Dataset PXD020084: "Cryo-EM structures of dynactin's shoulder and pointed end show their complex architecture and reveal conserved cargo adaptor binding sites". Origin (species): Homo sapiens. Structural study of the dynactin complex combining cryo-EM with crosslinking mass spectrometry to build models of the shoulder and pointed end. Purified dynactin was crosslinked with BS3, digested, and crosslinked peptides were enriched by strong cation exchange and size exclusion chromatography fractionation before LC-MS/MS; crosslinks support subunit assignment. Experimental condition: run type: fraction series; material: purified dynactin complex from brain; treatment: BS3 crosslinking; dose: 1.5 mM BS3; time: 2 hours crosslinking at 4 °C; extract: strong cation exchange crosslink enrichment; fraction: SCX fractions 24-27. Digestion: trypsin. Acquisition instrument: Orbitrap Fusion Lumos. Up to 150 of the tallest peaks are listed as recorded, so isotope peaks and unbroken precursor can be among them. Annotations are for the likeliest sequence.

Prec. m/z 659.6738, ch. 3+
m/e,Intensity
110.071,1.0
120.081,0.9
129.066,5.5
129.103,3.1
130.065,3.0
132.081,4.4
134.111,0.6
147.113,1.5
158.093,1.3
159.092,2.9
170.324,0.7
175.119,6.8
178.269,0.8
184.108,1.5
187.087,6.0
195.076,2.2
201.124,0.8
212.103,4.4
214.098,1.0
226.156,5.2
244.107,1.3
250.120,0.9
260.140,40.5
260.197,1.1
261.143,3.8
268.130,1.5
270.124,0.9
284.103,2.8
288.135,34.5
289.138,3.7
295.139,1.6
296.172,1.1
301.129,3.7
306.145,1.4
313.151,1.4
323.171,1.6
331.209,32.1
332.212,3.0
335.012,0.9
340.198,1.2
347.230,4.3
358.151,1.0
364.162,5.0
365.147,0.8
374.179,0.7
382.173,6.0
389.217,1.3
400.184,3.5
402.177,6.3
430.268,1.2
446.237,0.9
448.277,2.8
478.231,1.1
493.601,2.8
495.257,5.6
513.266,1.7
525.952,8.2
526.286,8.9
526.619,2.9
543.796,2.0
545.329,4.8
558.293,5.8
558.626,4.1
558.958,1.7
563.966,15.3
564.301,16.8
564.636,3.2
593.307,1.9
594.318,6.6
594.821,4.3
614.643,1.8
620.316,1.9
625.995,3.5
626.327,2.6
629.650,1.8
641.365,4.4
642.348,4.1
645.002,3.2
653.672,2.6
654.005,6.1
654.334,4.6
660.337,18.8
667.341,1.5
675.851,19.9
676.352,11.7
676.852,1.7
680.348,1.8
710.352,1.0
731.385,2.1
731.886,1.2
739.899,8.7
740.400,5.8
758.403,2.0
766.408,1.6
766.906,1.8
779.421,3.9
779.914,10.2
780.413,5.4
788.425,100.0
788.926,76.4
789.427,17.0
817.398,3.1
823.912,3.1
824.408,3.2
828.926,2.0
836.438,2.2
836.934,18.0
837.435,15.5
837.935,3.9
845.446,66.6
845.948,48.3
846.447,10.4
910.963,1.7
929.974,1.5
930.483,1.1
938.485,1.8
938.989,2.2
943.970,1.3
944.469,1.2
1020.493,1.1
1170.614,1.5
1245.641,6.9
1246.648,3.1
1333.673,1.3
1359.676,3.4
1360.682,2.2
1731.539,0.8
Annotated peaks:
175.119: y1
331.209: y3
446.237: y4
593.307: y5
817.398: y7
543.796: y9++
594.318: y10++
675.851: y11++
739.899: y12++
788.425: y13++
525.952: y13+++
845.446: y14++
563.966: y14+++
938.485: y15++
625.995: y15+++
288.135: b2
402.177: b3
823.912: b13++
158.093: y1-NH3
1170.614: y10-NH3
1333.673: y11-NH3
667.341: y11-NH3++
731.385: y12-NH3++
779.421: y13-H2O++
779.914: y13-NH3++
836.438: y14-H2O++
836.934: y14-NH3++
929.974: y15-NH3++
270.124: b2-H2O
260.140: a2
374.179: a3
653.672: precursor-H2O+++
654.005: precursor-NH3+++
184.108: int. NP-CO
212.103: int. NP
226.156: int. PK
301.129: int. WN
340.198: int. NPK
389.217: int. PKY
110.071: H immonium
120.081: F immonium
159.092: W immonium
261.143: a2 isotope
289.138: b2 isotope
332.212: y3 isotope
526.286: y13+++ isotope
526.619: y13+++ 2nd isotope
564.301: y14+++ isotope
564.636: y14+++ 2nd isotope
594.821: y10++ isotope
626.327: y15+++ isotope
654.334: precursor-NH3+++ isotope
676.352: y11++ isotope
676.852: y11++ 2nd isotope
731.886: y12-NH3++ isotope
740.400: y12++ isotope
780.413: y13-NH3++ isotope
788.926: y13++ isotope
789.427: y13++ 2nd isotope
824.408: b13++ isotope
837.435: y14-NH3++ isotope
837.935: y14-NH3++ 2nd isotope
845.948: y14++ isotope
846.447: y14++ 2nd isotope
930.483: y15-NH3++ isotope
938.989: y15++ isotope
Proposed peptide: TWNPKYTLRSHFDGVR [confident]
Elemental formula: C90H133N27O24 | From protein: Striatin-3 (STRN3, Q13033) | Residues: 469-484 | Stretches of unproven order: L8-R9, S10-H11, G14-V15